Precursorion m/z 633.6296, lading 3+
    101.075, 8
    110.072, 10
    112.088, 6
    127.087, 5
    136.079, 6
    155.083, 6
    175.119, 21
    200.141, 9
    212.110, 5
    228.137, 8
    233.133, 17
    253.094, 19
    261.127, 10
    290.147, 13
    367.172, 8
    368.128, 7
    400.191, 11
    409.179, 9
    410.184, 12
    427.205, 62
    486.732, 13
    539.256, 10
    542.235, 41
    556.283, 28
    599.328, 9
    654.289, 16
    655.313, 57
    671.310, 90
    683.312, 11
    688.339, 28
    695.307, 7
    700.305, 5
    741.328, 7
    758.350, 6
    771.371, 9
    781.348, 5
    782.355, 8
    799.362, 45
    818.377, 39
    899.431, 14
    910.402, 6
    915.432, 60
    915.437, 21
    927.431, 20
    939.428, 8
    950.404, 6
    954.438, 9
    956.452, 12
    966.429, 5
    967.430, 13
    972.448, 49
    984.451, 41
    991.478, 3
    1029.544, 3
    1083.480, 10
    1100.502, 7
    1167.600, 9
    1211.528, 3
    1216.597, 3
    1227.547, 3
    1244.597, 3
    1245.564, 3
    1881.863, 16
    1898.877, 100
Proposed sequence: NLRGDDQQGPYLDHDR (99%)
Formula: C78H119N27O29 | Monoisotopic mass: 1897.8667 Da | Precursor error: +0.1 ppm | Share of listed intensity explained: 80% | Bond coverage: 12 of 15 | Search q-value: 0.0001
Fragment ions:
immonium H: 110.072
immonium R-NH3: 112.088
internal GP-CO: 127.087
internal GP: 155.083
y1+: 175.119
a2+: 200.141
b2+: 228.137
internal DH: 253.094
y2+: 290.147
b7++: 400.191
y3-NH3+: 410.184
y3+: 427.205
y8++: 486.732
b5-NH3+: 539.256
y4+: 542.235
b5+: 556.283
b6-NH3+: 654.289
y5+: 655.313
b6+: 671.310
a7+: 771.371
b7-H2O+: 781.348
b7-NH3+: 782.355
b7+: 799.362
y6+: 818.377
a8+: 899.431
b8-NH3+: 910.402
y7+: 915.432
b8+: 927.431
y8-H2O+: 954.438
a9+: 956.452
b9-H2O+: 966.429
b9-NH3+: 967.430
y8+: 972.448
b9+: 984.451
y9-NH3+: 1083.480
y9+: 1100.502
y10-NH3+: 1211.528
b11-NH3+: 1227.547
precursor+: 1898.877

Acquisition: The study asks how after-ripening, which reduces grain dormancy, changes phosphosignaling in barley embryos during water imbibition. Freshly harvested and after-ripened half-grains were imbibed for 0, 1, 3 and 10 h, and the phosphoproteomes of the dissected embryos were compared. Experimental condition: organism: Hordeum vulgare; strain: Golden Promise; material: embryo; extract: phosphopeptide enrichment (HAMMOC, titania). Protease used: trypsin. Mass spectrometer: TripleTOF 5600.